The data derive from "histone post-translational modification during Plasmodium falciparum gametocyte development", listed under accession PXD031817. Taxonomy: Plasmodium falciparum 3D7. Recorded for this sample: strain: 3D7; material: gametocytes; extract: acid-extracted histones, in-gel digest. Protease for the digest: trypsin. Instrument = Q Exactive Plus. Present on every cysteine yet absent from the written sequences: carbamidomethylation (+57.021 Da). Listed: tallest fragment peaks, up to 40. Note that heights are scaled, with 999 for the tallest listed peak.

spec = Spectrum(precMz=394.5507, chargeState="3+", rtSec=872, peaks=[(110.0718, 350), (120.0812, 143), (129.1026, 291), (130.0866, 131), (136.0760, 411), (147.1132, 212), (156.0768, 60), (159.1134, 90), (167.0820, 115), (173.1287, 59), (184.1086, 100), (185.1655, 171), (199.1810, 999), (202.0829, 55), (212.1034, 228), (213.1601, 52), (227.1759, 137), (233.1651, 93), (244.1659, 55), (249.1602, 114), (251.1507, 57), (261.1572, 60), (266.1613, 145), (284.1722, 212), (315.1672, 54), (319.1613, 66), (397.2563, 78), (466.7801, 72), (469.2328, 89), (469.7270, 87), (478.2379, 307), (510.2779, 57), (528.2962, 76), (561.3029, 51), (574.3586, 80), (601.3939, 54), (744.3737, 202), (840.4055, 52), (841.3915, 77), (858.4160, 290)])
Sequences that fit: {"LIPNSEMLHK": "99%"}
Modified residues: none
Precursor error: +2.4 ppm
Intensity explained: 70%
Bond coverage: 7 of 9
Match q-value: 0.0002
Protein: Gametocyte surface protein P230 (PFS230, P68874)
Protein positions: 1363-1372
Protein's organism: Plasmodium falciparum
Neutral mass: 1180.630 Da
Order not shown by the fragments: S5-E6
Fragment ions:
- 147.1132: y1+ +K
- 284.1722: y2+ +H
- 397.2563: y3+ +L
- 528.2962: y4+ +M
- 744.3737: y6+ +SE
- 858.4160: y7+ +N
- 478.2379: y8++ +P
- 319.1613: y8+++
- 227.1759: b2+ +LI
- 129.1026: y1-H2O+
- 130.0866: y1-NH3+
- 266.1613: y2-H2O+
- 840.4055: y7-H2O+
- 841.3915: y7-NH3+
- 469.2328: y8-H2O++
- 469.7270: y8-NH3++
- 199.1810: a2+
- 184.1086: internal-PN-CO
- 202.0829: internal-NS
- 212.1034: internal-PN
- 251.1507: internal-LH
- 110.0718: imm(H)